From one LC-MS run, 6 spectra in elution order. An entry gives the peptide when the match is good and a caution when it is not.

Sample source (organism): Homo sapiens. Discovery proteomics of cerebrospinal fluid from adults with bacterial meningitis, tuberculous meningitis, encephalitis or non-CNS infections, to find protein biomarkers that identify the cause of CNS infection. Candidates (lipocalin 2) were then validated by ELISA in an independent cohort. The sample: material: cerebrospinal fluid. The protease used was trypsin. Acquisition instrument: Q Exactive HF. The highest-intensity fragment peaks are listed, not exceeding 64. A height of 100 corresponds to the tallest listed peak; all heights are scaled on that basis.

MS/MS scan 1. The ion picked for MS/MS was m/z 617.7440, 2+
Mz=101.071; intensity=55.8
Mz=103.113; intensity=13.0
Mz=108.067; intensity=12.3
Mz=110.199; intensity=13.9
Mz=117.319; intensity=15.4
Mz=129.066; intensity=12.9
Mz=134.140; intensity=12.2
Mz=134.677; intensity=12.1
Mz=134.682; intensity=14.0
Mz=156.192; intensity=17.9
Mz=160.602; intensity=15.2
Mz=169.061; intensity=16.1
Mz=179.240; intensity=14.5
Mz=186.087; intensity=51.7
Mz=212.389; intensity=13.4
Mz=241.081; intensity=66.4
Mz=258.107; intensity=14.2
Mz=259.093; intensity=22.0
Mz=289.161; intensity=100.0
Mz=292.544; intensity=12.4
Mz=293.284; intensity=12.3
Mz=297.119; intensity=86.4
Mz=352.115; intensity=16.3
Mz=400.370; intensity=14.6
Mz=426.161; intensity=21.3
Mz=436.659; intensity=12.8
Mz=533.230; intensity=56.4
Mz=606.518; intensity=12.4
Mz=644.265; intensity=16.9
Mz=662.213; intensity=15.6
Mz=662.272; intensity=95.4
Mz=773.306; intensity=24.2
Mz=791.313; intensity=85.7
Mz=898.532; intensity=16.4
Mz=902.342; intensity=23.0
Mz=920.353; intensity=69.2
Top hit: EGQEEEEDNR
ID confidence: 99%
Modifications: none
Chemical formula: C46H71N15O25
Precursor error: -0.9 ppm
Cleavages seen: 5 of 9
Protein: Chromogranin-A (CHGA, P10645)
Location: 359-368
Stretches of unproven order: E1-Q3, E7-D8, N9-R10
Peak assignments:
101.071,immonium Q
169.061,b2-H2O
186.087,internal GQ
241.081,internal EE-H2O
258.107,internal QE
259.093,internal EE
289.161,y2
297.119,b3-H2O
426.161,b4-H2O
533.230,y4
644.265,y5-H2O
662.272,y5
773.306,y6-H2O
791.313,y6
902.342,y7-H2O
920.353,y7

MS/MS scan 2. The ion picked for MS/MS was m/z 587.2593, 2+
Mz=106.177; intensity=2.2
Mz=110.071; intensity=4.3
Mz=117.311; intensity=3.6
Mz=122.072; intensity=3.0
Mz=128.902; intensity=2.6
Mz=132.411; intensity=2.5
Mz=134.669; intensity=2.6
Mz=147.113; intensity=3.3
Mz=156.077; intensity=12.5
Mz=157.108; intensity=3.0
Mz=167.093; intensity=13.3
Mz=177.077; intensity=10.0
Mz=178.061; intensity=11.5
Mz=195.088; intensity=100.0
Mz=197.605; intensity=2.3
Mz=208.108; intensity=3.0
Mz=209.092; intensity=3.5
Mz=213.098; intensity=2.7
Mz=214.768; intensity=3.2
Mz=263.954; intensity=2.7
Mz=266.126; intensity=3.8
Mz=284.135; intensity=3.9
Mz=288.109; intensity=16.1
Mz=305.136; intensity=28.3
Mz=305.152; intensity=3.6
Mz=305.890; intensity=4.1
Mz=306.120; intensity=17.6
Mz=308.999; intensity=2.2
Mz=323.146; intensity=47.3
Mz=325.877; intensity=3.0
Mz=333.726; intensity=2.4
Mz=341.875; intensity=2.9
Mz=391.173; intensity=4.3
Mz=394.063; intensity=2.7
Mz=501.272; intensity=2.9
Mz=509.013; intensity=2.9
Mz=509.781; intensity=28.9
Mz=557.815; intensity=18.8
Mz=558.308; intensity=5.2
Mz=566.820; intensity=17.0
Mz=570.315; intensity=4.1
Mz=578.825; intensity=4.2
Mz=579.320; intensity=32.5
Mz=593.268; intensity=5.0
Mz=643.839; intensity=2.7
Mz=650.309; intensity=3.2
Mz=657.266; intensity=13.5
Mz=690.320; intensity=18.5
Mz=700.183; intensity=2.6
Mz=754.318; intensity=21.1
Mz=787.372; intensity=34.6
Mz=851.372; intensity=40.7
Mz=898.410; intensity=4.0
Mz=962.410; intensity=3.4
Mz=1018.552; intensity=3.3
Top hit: GHQPPPEM(ox)AGH
ID confidence: 95%
Modifications: oxidation on M8
Chemical formula: C49H72N16O16S
Precursor error: +0.6 ppm
Cleavages seen: 7 of 10
Protein: Calsyntenin-3 (CLSTN3, Q9BQT9)
Location: 823-833
Stretches of unproven order: G1-H2, P6-M8
Peak assignments:
110.071,immonium H
156.077,y1
167.093,a2
177.077,b2-H2O
195.088,b2
213.098,y2
266.126,y3-H2O
284.135,y3
305.136,b3-H2O
306.120,b3-NH3
323.146,b3
593.268,y6-CH4SO
657.266,y6
690.320,y7-CH4SO
754.318,y7
787.372,y8-CH4SO
851.372,y8
962.410,y9-NH3

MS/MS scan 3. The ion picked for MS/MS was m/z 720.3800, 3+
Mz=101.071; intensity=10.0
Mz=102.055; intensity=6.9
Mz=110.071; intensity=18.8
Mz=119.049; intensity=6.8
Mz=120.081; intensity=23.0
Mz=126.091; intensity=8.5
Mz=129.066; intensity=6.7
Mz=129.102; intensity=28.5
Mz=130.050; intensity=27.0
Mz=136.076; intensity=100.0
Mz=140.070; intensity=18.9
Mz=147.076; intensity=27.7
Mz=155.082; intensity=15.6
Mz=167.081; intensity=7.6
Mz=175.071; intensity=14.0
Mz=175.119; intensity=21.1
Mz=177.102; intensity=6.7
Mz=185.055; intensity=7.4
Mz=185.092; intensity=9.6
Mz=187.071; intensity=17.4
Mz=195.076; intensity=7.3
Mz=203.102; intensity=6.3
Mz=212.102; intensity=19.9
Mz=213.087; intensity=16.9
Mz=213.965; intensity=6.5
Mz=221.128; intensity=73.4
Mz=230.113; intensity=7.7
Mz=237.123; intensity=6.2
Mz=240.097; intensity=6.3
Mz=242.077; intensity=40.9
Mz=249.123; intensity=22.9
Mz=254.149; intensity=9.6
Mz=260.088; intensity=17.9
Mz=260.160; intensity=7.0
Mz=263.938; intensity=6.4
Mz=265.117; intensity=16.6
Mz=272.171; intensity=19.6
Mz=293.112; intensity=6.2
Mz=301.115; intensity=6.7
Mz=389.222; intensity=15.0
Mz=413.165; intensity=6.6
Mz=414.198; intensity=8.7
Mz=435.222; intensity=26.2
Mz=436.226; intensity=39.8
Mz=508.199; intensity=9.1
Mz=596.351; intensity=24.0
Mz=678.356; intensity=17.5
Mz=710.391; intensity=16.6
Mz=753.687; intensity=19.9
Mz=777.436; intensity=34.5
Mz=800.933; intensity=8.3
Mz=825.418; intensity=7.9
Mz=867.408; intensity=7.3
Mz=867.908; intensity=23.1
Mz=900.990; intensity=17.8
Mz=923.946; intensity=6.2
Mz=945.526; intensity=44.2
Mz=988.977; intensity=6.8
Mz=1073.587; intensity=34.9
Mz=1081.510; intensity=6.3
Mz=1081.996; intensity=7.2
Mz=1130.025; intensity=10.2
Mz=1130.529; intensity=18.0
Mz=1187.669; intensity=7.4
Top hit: DSGVTVN(deam)GELIGAPAPPNGHKK
ID confidence: 85%
Modifications: deamidation on N7
Chemical formula: C93H151N27O32
Precursor error: +7.6 ppm
Cleavages seen: 6 of 21
Protein: Inter-alpha-trypsin inhibitor heavy chain H5 (ITIH5, Q86UX2)
Location: 715-736
Stretches of unproven order: D1-G3, T5-V6, N7-I11, G12-A13, P14-A15, P16-K22
Peak assignments:
102.055,immonium E
110.071,immonium H
129.102,y1-H2O
175.071,a2
185.055,b2-H2O
242.077,b3-H2O
260.088,b3
389.222,y7++
777.436,y7
800.933,y16++
900.990,y18++
945.526,y9
1073.587,y11

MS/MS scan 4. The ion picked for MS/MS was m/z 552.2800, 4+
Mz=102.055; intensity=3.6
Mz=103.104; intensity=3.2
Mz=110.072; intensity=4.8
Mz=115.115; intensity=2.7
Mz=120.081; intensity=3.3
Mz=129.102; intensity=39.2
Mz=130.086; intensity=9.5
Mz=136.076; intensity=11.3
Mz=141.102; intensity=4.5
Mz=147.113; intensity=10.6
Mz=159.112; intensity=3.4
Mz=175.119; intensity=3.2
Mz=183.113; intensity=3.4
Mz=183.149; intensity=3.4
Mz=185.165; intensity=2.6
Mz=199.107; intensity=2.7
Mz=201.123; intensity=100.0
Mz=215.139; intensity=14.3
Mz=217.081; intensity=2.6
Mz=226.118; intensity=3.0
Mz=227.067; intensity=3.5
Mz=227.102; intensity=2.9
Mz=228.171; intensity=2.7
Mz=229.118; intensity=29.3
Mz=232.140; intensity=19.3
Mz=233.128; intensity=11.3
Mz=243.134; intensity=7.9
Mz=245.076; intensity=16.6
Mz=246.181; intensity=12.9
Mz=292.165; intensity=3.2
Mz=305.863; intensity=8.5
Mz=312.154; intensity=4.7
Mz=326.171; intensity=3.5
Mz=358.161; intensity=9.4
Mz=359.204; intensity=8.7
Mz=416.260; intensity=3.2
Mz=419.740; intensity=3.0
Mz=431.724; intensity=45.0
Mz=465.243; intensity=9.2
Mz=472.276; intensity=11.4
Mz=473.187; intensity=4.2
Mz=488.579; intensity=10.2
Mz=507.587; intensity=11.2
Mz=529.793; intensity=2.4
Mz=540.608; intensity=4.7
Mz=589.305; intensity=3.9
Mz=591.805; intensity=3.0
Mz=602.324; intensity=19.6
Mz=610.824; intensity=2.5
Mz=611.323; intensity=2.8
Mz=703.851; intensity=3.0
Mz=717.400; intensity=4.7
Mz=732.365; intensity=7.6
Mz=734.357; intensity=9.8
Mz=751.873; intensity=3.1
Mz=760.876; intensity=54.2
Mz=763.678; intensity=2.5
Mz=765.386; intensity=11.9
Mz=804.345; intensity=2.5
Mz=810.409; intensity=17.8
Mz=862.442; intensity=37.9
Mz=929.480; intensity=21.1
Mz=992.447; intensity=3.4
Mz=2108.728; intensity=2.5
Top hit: DLEDIVGGGEYKPDKGKGDGR picked at isotope +1
ID confidence: 99%
Modifications: none
Chemical formula: C93H149N27O35
Cleavages seen: 13 of 20
Protein: CD99 antigen-like protein 2 (CD99L2, Q8TCZ2)
Location: 149-169
Stretches of unproven order: D1-L2, G9-E10, Y11-K12, P13-D14, G16-D19
Peak assignments:
102.055,immonium E
136.076,immonium Y
175.119,y1
201.123,a2
215.139,internal LE-CO
217.081,internal ED-CO
227.067,internal ED-H2O
229.118,b2
232.140,y2
243.134,internal LE
245.076,internal ED
292.165,internal YK
358.161,b3
359.204,y7++
465.243,y9++
473.187,b4
488.579,y14+++
507.587,y15+++
540.608,y16+++
589.305,y6
610.824,y11++
611.323,y11++ isotope
703.851,y13++
717.400,y7
732.365,y14++
751.873,y15-H2O++
760.876,y15++
810.409,y16++
929.480,y9

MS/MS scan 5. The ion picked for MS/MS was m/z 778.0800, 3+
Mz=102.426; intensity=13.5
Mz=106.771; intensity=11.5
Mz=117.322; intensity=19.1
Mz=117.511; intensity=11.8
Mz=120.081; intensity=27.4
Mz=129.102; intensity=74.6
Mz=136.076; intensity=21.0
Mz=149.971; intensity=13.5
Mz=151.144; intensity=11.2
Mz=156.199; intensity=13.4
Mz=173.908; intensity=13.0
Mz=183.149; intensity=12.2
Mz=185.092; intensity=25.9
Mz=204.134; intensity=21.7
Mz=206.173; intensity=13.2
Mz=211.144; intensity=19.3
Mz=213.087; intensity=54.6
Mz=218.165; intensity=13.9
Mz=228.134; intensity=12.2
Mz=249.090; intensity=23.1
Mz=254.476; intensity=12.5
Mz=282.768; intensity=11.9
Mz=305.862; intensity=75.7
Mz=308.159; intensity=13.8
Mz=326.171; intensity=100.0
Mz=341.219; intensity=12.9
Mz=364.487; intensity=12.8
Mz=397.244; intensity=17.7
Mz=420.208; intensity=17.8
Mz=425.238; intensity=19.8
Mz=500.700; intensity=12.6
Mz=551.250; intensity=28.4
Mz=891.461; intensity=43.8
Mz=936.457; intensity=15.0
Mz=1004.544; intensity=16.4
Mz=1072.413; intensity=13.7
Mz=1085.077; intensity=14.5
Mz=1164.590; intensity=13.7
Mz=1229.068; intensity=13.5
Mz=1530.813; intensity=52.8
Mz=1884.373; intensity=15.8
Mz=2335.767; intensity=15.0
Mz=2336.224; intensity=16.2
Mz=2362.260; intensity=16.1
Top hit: DPLVTM(ox)KPGTGTLIINIMSEGK picked at isotope +1
ID confidence: 75%
Alternative assignments: DPLVTMKP(ox)GTGTLIINIMSEGK picked at isotope +1, probability 10%
Protein: Neuronal cell adhesion molecule (NRCAM, Q92823)
Location: 92-113
Peak assignments (best match):
129.102,y1-H2O
185.092,a2
204.134,y2
213.087,b2
308.159,b3-H2O
326.171,b3
341.219,internal IIN
397.244,a4
420.208,y4
425.238,b4
551.250,y5
891.461,y8
1004.544,y9
1530.813,y15

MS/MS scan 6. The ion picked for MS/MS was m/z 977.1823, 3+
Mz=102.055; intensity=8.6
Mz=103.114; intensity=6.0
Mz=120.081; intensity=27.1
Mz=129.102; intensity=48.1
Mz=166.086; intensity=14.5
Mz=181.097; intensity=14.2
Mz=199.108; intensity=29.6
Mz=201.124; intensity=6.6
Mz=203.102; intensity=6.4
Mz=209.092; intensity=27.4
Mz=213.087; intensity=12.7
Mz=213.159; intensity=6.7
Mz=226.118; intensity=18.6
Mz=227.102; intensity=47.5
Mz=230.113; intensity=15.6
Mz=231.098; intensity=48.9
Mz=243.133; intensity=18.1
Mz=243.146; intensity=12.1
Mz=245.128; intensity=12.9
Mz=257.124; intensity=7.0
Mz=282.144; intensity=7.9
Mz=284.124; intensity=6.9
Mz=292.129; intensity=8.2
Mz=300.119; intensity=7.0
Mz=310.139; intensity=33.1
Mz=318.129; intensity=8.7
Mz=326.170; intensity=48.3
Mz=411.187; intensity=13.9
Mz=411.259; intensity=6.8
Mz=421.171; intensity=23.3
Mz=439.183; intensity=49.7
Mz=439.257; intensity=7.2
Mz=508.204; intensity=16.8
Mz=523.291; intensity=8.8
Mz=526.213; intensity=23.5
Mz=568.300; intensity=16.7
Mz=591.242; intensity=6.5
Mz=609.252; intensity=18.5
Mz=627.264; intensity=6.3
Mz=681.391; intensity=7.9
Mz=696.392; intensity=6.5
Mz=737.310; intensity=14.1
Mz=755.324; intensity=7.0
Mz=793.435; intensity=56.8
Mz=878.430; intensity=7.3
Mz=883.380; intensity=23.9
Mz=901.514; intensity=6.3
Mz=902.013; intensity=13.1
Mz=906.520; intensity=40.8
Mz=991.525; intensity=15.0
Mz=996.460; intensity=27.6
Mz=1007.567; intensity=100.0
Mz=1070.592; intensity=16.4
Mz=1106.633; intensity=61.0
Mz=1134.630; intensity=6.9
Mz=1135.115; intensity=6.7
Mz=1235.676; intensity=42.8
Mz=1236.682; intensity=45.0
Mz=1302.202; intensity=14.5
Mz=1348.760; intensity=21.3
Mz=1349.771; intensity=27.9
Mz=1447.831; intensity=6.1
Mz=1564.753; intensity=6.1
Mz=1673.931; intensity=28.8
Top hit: EPTESTQQLNKPEVLEVTLNRPFLF
ID confidence: 99%
Modifications: none
Chemical formula: C132H209N33O42
Precursor error: +0.6 ppm
Cleavages seen: 12 of 24
Protein: Angiotensinogen (AGT, P01019)
Location: 429-453
Stretches of unproven order: E1-P2, T3-N10, P12-E13, N20-R21, P22-L24
Peak assignments:
102.055,a1
120.081,immonium F
166.086,y1
199.108,a2
201.124,internal VT
203.102,internal TE-CO
209.092,b2-H2O
213.087,internal TE-H2O
213.159,internal VL
227.102,b2
230.113,internal TQ
231.098,internal TE
243.133,internal LE
243.146,internal NK
245.128,internal PF
257.124,internal QQ
300.119,internal TES-H2O
310.139,b3-H2O
318.129,internal TES
326.170,internal PEV
439.183,b4-H2O
439.257,internal PEVL
523.291,y4
526.213,b5-H2O
568.300,internal PEVLE
627.264,b6-H2O
755.324,b7-H2O
793.435,y6
883.380,b8-H2O
901.514,y15++
902.013,y15++ isotope
906.520,y7
996.460,b9-H2O
1007.567,y8
1070.592,y18-NH3++
1106.633,y9
1134.630,y19-NH3++
1235.676,y10
1236.682,y10 isotope
1348.760,y11
1349.771,y11 isotope
1447.831,y12
1564.753,b14-NH3
1673.931,y14